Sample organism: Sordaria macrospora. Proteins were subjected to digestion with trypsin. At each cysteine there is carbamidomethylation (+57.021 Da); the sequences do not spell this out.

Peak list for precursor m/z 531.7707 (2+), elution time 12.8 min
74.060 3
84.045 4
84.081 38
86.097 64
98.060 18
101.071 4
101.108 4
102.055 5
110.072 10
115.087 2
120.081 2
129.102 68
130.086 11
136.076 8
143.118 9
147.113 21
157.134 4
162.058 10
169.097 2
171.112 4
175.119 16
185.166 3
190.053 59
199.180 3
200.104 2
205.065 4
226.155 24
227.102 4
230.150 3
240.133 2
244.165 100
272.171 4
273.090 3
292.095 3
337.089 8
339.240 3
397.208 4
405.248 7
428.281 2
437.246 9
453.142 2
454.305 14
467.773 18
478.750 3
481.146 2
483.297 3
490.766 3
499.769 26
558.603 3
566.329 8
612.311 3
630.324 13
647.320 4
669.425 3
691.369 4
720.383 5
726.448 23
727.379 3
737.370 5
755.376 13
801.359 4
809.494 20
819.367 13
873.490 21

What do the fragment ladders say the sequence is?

A precursor at m/z 531.7707 with charge 2+ means a neutral mass of 1061.527 Da.

y fragments, read from the C-terminus, starting with one water and one proton (19.018):
y1 147.113: +128.095 = K
y2 244.165: +97.052 = P
y4 454.305: +210.140 = a gap that could be L/I + P
y6 669.425: +215.120 = a gap that could be K + S
y7 726.448: +57.023 = G
y8 873.490: +147.042 = M(+15.99)
From the final y ion to the whole peptide (MH+): 189.04 = M(+15.99) with the terminal +42.01

b ladder, starting at 1.007 for a proton, read from the N-terminus:
b1 190.053: +189.046 = M(+15.99) with the terminal +42.01
b2 337.089: +147.036 = M(+15.99)
b4 481.146: +144.057 = a gap that could be G + S
b(n) 819.367: +338.221 = a gap that this step does not resolve
From the last b ion up to MH+ less water: 225.16 = a gap that could be K + P

From b 481.146, y 669.425 and the neutral mass: 87.03 = S
From b 481.146, y 454.305 and the neutral mass: 128.09 = K

Together the steps give [Acetyl]-M[Oxidation]M[Oxidation]GSK{210.140}PK, with each open stretch written as its mass.

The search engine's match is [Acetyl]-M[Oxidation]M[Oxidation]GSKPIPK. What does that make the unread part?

Gap 210.140 -> PI (210.137)
Whole peptide: calculated 1061.525 Da, measured 1061.527.

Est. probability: 0.99
Peak labels: 84.081: immonium K-NH3, 86.097: immonium L/I, 101.108: immonium K, 129.102: y1-H2O, 130.086: y1-NH3, 147.113: y1, 162.058: a1, 190.053: b1, 205.065: internal M[Oxidation]G, 226.155: y2-H2O, 244.165: y2, 273.090: b2-CH4SO, 292.095: internal M[Oxidation]GS, 337.089: b2, 339.240: y3-H2O, 405.248: y8-CH4SO 2+, 437.246: y8 2+, 454.305: y4, 481.146: b4, 499.769: prec-CH4SO 2+, 669.425: y6, 726.448: y7, 755.376: b7-CH4SO, 801.359: b7-H2O, 819.367: b7, 873.490: y8